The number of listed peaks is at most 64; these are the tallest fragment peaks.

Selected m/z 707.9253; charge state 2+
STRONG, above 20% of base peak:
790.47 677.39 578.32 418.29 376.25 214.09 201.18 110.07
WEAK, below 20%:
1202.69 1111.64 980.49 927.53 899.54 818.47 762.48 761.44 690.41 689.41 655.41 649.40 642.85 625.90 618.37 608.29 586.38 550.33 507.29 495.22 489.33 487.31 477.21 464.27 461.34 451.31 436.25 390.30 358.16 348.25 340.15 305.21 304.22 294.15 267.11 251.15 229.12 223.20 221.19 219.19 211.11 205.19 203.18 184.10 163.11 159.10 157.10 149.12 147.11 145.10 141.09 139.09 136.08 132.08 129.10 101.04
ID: (itraq8)-ALEAAGFK(itraq8)
P(correct): 90%
Mods: an iTRAQ 8-plex tag on the N-terminus and an iTRAQ 8-plex tag on K8
Formula: C51[13C]14H107N15[15N]2O17
Calculated mass: 1413.8441 Da
Matched intensity: 9%
Bonds covered: 6 of 7
Neutral mass: 1413.836 Da
Order taken from the database: G6-F7
Ion assignments: 348.25 a1; 376.25 b1; 451.31 y1; 461.34 a2; 489.33 b2; 618.37 b3; 655.41 y3; 689.41 b4

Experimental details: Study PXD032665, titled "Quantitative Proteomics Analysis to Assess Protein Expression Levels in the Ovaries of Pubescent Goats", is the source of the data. The biological source of the sample is Capra hircus. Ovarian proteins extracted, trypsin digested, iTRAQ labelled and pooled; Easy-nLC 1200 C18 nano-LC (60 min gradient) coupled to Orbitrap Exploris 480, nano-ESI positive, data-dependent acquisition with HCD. Sample details: strain: Anhui white goat; material: ovary; itraq mix: prepubertal and pubertal ovaries. The peptides come from proteins digested with trypsin.